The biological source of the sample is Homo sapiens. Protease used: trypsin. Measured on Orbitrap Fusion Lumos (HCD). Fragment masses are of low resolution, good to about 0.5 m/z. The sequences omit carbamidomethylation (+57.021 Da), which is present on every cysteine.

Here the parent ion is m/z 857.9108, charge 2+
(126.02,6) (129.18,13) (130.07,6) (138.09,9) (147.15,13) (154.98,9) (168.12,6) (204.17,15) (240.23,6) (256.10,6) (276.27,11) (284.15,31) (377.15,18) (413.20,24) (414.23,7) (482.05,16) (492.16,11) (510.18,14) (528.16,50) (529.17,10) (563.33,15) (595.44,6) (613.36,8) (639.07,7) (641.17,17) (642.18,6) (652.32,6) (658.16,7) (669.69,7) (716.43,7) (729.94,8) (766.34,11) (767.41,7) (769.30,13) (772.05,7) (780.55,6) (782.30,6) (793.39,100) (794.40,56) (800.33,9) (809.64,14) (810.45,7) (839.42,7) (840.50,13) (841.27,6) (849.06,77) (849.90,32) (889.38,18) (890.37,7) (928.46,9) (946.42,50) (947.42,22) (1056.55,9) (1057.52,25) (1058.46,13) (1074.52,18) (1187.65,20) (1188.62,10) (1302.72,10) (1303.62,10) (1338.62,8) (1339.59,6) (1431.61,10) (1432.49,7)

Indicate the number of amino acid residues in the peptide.
Its length is 16 residues.

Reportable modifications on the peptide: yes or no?
None to report.

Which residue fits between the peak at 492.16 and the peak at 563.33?
The gap equals 71.17 and corresponds to alanine (A), which has a residue mass of 71.04.

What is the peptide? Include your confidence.
PGEEDIQGPTKADTEK (confidence 99%)

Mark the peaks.
y1-H2O = 129.18, y1 = 147.15, b2 = 154.98, a3 = 256.10, y2 = 276.27, b3 = 284.15, y3 = 377.15, b4 = 413.20, b4 isotope = 414.23, y4 = 492.16, b5-H2O = 510.18, b5 = 528.16, b5 isotope = 529.17, y5 = 563.33, a6 = 613.36, b6 = 641.17, b6 isotope = 642.18, y13²⁺ = 716.43, b7 = 769.30, y14-H2O²⁺ = 772.05, y15-H2O²⁺ = 800.33, y15²⁺ = 809.64, prec-H2O²⁺ = 849.06, y8 = 889.38, y8 isotope = 890.37, y9-H2O = 928.46, y9 = 946.42, y9 isotope = 947.42, y10-H2O = 1056.55, y10-NH3 = 1057.52, y10-NH3 isotope = 1058.46, y10 = 1074.52, y11 = 1187.65, y11 isotope = 1188.62, y12 = 1302.72, b13 = 1338.62, b13 isotope = 1339.59, y13 = 1431.61, y13 isotope = 1432.49

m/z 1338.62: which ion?
For m/z 1338.62, the assignment is b13: the first 13 residues (PGEEDIQGPTKAD), charge 1+.